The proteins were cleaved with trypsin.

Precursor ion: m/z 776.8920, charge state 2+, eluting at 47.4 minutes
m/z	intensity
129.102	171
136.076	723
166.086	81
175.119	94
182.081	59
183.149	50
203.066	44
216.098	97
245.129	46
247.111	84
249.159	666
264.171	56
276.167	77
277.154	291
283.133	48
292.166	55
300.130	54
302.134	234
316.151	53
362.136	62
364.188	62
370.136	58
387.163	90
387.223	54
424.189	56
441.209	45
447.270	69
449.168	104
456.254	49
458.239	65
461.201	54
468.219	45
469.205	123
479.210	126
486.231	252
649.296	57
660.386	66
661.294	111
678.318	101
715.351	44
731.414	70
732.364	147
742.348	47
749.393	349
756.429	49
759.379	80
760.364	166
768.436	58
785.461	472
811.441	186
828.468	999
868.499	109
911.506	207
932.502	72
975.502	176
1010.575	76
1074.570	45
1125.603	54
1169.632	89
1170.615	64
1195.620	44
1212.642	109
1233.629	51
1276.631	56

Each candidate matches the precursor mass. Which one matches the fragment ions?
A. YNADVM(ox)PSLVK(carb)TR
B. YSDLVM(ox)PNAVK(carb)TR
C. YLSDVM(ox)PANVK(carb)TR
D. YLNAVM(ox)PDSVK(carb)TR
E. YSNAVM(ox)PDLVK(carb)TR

C = YLSDVM(ox)PANVK(carb)TR. For the b and y ions, the match counts are 3 for A, 8 for B, 12 for C, 5 for D and 3 for E.

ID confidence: fairly high, 90%
Assignments:
ion	m/z
Imm-Y	136.076
y1	175.119
SD internal	203.066
VM(ox) internal	247.111
a2	249.159
y2	276.167
b2	277.154
SDV internal	302.134
LSD internal	316.151
DVM(ox) internal	362.136
b3	364.188
y3	447.270
SDVM(ox) internal	449.168
ANVK(carb) internal	456.254
b4-H2O	461.201
b4	479.210
y5	660.386
y6	731.414
y7-NH3	811.441
y7	828.468
y8-CH4SO	911.506
y8	975.502
y9-CH4SO	1010.575
y9	1074.570
y10-CH4SO	1125.603
y11	1276.631